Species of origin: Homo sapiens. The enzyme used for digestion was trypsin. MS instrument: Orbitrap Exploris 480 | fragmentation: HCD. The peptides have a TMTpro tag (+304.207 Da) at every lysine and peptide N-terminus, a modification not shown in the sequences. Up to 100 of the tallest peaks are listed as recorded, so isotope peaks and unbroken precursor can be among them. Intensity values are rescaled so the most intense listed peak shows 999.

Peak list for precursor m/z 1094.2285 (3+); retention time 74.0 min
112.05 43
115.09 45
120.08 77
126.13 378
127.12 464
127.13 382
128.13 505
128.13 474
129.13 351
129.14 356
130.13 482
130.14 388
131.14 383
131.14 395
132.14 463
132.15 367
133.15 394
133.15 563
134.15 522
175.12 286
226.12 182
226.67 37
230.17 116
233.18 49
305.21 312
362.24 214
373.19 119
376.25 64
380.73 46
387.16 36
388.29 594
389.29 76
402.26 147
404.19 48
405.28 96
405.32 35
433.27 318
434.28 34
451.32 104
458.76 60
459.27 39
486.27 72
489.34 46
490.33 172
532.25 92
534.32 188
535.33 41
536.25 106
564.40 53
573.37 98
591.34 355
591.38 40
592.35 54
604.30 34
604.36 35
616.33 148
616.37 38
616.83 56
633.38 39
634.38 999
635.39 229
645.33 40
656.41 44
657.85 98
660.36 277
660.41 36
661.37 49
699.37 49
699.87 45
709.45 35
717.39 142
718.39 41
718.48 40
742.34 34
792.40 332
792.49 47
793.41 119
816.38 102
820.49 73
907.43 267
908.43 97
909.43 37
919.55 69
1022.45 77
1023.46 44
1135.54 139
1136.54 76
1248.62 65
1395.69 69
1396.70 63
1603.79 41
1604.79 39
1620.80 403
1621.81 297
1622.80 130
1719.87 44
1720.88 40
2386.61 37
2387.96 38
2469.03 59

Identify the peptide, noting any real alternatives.
GATGC[Trioxidation]GKTTQVPQFILDDFIQNDR
Certainty: 90%
Also possible: none in contention

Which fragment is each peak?
120.08 immonium F | 126.13 reporter | 127.12 reporter | 127.13 reporter | 128.13 reporter | 128.13 reporter | 129.13 reporter | 129.14 reporter | 130.13 reporter | 130.14 reporter | 131.14 reporter | 131.14 reporter | 132.14 reporter | 132.15 reporter | 133.15 reporter | 133.15 reporter | 134.15 reporter | 175.12 y1 | 226.12 internal PQ | 305.21 whole tag | 362.24 b1 | 373.19 internal PQF | 387.16 y3-NH3 | 404.19 y3 | 405.28 a2 | 433.27 b2 | 434.28 b2 iso1 | 486.27 internal PQFI | 490.33 internal GK | 532.25 y4 | 534.32 b3 | 535.33 b3 iso1 | 573.37 internal GKT-H2O | 591.34 b4 | 591.38 internal GKT | 592.35 b4 iso1 | 616.33 b7²⁺ | 616.83 b7²⁺ iso1 | 645.33 y5 | 657.85 b8-H2O²⁺ | 717.39 b9²⁺ | 742.34 b5 | 792.40 y6 | 793.41 y6 iso1 | 907.43 y7 | 908.43 y7 iso1 | 909.43 y7 iso2 | 1022.45 y8 | 1023.46 y8 iso1 | 1135.54 y9 | 1136.54 y9 iso1 | 1248.62 y10 | 1395.69 y11 | 1396.70 y11 iso1 | 1603.79 y13-NH3 | 1604.79 y13-NH3 iso1 | 1620.80 y13 | 1621.81 y13 iso1 | 1622.80 y13 iso2 | 1719.87 y14 | 1720.88 y14 iso1